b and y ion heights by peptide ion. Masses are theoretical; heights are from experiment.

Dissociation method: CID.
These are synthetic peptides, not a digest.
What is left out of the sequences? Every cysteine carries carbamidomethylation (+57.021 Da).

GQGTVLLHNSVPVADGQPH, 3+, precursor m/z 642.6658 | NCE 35
	410.701,100 "y8^2"
	820.395,90 "y8"
	553.801,53 "b11^2"
	1106.595,35 "b11"
	624.274,20 "y6"
	870.955,9 "y17^2"
	687.380,6 "b14^2"
	553.237,5 "y5"
	438.210,4 "y4"
	602.328,4 "b12^2"
	723.342,4 "y7"
	253.130,3 "y2"
	504.267,3 "b10^2"
	742.386,3 "y14^2"
	744.894,3 "b15^2"
	885.960,3 "b18^2"
	460.235,2 "y9^2"
	629.302,2 "y12^2"
	685.844,2 "y13^2"
	791.920,2 "y15^2"
	837.434,2 "b17^2"
	651.862,1 "b13^2"
	773.405,1 "b16^2"
	806.452,1 "b8"
	842.444,1 "y16^2"
	934.984,1 "y18^2"
	1007.527,1 "b10"

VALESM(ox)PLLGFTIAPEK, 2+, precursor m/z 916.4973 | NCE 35
	862.467,100 "y8"
	1185.688,64 "y11"
	1459.786,16 "b14"
	373.208,15 "y3"
	647.307,15 "b6"
	444.245,14 "y4"
	970.528,14 "b9"
	1027.549,14 "b10"
	831.445,11 "y15^2"
	1388.749,11 "b13"
	658.377,10 "y6"
	975.551,9 "y9"
	1332.723,9 "y12"
	866.963,8 "y16^2"
	857.444,7 "b8"
	1174.618,7 "b11"
	1419.755,6 "y13"
	1685.882,6 "b16"
	805.445,5 "y7"
	413.239,4 "b4"
	774.903,4 "y14^2"
	500.271,3 "b5"
	557.329,3 "y5"
	710.381,3 "y13^2"
	1088.635,3 "y10"
	488.279,2 "y9^2"
	593.348,2 "y11^2"
	666.865,2 "y12^2"
	744.360,2 "b7"
	1548.798,2 "y14"

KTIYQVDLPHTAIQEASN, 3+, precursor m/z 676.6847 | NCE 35
	948.497,100 "b17^2"
	904.981,59 "b16^2"
	869.462,26 "b15^2"
	804.941,17 "b14^2"
	740.912,10 "b13^2"
	950.476,10 "y17^2"
	848.451,6 "b7"
	843.410,5 "y15^2"
	220.093,3 "y2"
	648.851,3 "b11^2"
	420.173,2 "y4"
	548.231,2 "y5"
	598.327,2 "b10^2"
	343.234,1 "b3"
	529.798,1 "b9^2"
	590.801,1 "y11^2"
	634.356,1 "b5"
	684.370,1 "b12^2"
	961.535,1 "b8"

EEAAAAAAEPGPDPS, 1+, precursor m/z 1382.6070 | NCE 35
	569.257,100 "y6"
	814.358,22 "b9"
	698.299,14 "y7"
	1180.512,14 "b13"
	769.336,5 "y8"
	911.411,5 "y10"
	840.373,4 "y9"
	614.278,3 "b7"
	685.315,3 "b8"
	968.432,3 "b11"
	1277.564,3 "b14"
	982.448,2 "y11"
	543.241,1 "b6"
	1124.522,1 "y13"

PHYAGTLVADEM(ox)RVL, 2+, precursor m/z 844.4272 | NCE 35
	778.376,100 "y6"
	1453.736,49 "y13"
	948.482,36 "y8"
	1290.672,36 "y12"
	1219.635,34 "y11"
	663.349,33 "y5"
	740.373,29 "b7"
	1025.505,29 "b10"
	795.901,27 "y14^2"
	729.346,20 "b13^2"
	910.478,19 "b9"
	1061.566,16 "y9"
	534.307,11 "y4"
	398.182,10 "b3"
	627.289,10 "b6"
	849.413,10 "y7"
	1154.548,10 "b11"
	469.219,9 "b4"
	1162.614,9 "y10"
	526.241,7 "b5"
	513.256,6 "b10^2"
	727.371,4 "y13^2"
	387.271,3 "y3"
	610.321,3 "y11^2"
	645.840,3 "y12^2"
	235.119,1 "b2"
	1301.583,1 "b12"

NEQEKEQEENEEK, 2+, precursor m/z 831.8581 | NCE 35
	1034.427,100 "y8"
	777.326,82 "y6"
	1162.522,73 "y9"
	648.284,48 "y5"
	758.332,42 "b6"
	905.385,42 "y7"
	1291.565,42 "y10"
	519.241,39 "y4"
	710.315,33 "y11^2"
	501.194,30 "b4"
	1144.475,30 "b9"
	372.151,24 "b3"
	1387.561,24 "b11"
	1516.603,24 "b12"
	629.763,21 "b10^2"
	774.837,21 "y12^2"
	1015.433,21 "b8"
	629.289,18 "b5"
	886.390,18 "b7"
	276.155,15 "y2"
	572.741,12 "b9^2"
	405.198,9 "y3"
	694.284,9 "b11^2"
	1419.623,9 "y11"
	443.699,6 "b7^2"
	581.765,6 "y9^2"
	1258.518,6 "b10"
	517.717,3 "y8^2"
	646.286,3 "y10^2"

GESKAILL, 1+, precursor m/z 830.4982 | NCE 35
	699.404,100 "b7"
	586.320,62 "b6"
	644.434,19 "y6"
	473.235,13 "b5"
	402.198,5 "b4"
	557.402,3 "y5"

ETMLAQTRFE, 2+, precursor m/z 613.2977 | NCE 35
	751.373,100 "y6"
	680.336,91 "y5"
	552.278,80 "y4"
	931.467,79 "b8"
	295.129,52 "y2"
	451.230,41 "y3"
	539.771,38 "b9^2"
	864.457,31 "y7"
	466.237,28 "b8^2"
	498.253,22 "y8^2"
	546.259,20 "b5"
	1078.535,18 "b9"
	475.222,15 "b4"
	674.318,14 "b6"
	995.498,12 "y8"
	362.138,10 "b3"
	775.365,9 "b7"
	548.776,7 "y9^2"
	432.732,4 "y7^2"
	231.098,2 "b2"

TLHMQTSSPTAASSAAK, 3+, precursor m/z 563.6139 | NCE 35
	402.217,100 "y9^2"
	886.409,45 "b8"
	534.288,36 "y6"
	803.426,35 "y9"
	443.708,31 "b8^2"
	605.325,22 "y7"
	542.758,20 "b10^2"
	445.733,18 "y10^2"
	463.251,13 "y5"
	799.377,13 "b7"
	613.795,9 "b12^2"
	400.192,7 "b7^2"
	483.238,7 "b4"
	706.373,7 "y8"
	376.219,5 "y4"
	578.277,5 "b11^2"
	890.458,5 "y10"
	489.249,4 "y11^2"
	492.234,4 "b9^2"
	539.772,4 "y12^2"
	611.297,4 "b5"
	657.311,4 "b13^2"
	712.345,4 "b6"
	352.198,2 "b3"
	356.676,2 "b6^2"
	771.865,2 "b16^2"

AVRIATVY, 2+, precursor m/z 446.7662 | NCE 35
	711.451,100 "b7"
	182.081,49 "y1"
	612.383,16 "b6"
	511.335,15 "b5"
	356.229,12 "b7^2"
	281.150,9 "y2"
	382.197,8 "y3"
	327.214,5 "b3"
	566.318,4 "y5"
	722.420,3 "y6"
	306.695,2 "b6^2"
	440.298,1 "b4"

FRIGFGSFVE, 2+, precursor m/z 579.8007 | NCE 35
	506.267,100 "y9^2"
	912.473,55 "b8"
	1011.526,51 "y9"
	247.129,22 "y2"
	456.740,21 "b8^2"
	765.404,16 "b7"
	855.425,16 "y8"
	304.177,12 "b2"
	621.351,10 "b5"
	474.282,8 "b4"
	394.197,7 "y3"
	538.251,5 "y5"
	678.372,5 "b6"
	417.261,4 "b3"
	481.229,3 "y4"
	685.319,3 "y6"
	742.341,3 "y7"
	383.206,1 "b7^2"

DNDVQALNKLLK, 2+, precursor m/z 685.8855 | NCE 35
	628.372,100 "y11^2"
	927.599,71 "y8"
	799.540,65 "y7"
	513.837,54 "y9^2"
	345.104,52 "b3"
	1224.658,33 "b11"
	728.503,31 "y6"
	615.419,28 "y5"
	1111.574,28 "b10"
	571.351,20 "y10^2"
	444.173,16 "b4"
	572.231,13 "b5"
	1026.667,13 "y9"
	643.268,11 "b6"
	260.197,10 "y2"
	230.077,9 "b2"
	373.281,9 "y3"
	501.376,7 "y4"
	756.352,7 "b7"
	998.490,7 "b9"
	1141.694,6 "y10"
	464.303,5 "y8^2"
	870.395,4 "b8"
	499.749,3 "b9^2"
	556.291,3 "b10^2"
	400.274,2 "y7^2"